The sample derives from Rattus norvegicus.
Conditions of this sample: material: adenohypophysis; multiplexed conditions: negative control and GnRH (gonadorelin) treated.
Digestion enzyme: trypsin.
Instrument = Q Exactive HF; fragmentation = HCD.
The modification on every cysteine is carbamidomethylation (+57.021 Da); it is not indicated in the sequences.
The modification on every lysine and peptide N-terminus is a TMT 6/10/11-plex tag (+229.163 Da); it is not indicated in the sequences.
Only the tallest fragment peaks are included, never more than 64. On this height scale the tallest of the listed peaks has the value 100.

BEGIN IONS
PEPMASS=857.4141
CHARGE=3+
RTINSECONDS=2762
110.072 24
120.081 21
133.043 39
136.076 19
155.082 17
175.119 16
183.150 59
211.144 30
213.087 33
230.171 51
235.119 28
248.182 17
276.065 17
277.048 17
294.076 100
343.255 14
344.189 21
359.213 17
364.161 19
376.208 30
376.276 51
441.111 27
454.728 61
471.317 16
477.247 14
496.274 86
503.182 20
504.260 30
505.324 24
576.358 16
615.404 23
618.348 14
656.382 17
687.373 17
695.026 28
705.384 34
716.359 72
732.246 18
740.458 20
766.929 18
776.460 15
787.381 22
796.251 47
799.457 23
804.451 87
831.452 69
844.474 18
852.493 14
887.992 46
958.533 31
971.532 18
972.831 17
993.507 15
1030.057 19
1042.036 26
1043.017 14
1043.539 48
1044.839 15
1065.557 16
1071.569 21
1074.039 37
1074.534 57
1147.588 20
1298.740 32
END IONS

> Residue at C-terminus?
Aspartate, i.e. D.

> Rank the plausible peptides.
LQM(ox)SVPGILNPHEIPEEM(ox)CD
Certainty: 0.99

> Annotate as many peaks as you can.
{"y2+": 294.076, "b5+": 804.451, "b13++": 831.452, "intact tag": 230.171, "y6+": 796.251, "b14++": 887.992, "immonium C(cam)": 133.043, "b4+": 705.384, "b10+": 1298.740, "b7+": 958.533, "y3+": 441.111, "immonium H": 110.072, "int. PEEM(ox)": 503.182, "b5-CH4SO+": 740.458, "int. PHE": 364.161, "b12++": 766.929, "b4-H2O+": 687.373, "y2-H2O+": 276.065, "b17++": 1065.557, "b2+": 471.317, "a5+": 776.460, "b3+": 618.348, "b1+": 343.255, "int. PHEI": 477.247}

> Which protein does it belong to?
Exportin-1 (Xpo1, Q80U96), residues 1052 to 1071; number of other genes with the same peptide: 1.